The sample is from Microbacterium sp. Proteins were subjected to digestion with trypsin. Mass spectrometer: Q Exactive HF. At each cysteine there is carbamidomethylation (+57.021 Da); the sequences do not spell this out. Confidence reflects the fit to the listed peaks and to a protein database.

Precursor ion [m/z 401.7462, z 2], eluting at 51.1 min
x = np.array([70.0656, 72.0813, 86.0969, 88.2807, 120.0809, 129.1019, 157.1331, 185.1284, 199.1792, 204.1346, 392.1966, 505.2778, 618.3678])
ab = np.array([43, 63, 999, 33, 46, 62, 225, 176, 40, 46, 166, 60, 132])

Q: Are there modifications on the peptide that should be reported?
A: No.

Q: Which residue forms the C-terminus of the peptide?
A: Lysine, K.

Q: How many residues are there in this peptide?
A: The peptide has 8 residues.

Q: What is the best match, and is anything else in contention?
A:
- LAIIGMGK	high, 99%

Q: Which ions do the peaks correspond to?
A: 86.0969: imm. L/I | 129.1019: y1-H2O | 157.1331: a2 | 185.1284: b2 | 204.1346: y2 | 392.1966: y4 | 505.2778: y5 | 618.3678: y6

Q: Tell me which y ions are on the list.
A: y2, y4, y5 and y6.

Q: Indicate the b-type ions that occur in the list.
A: b2.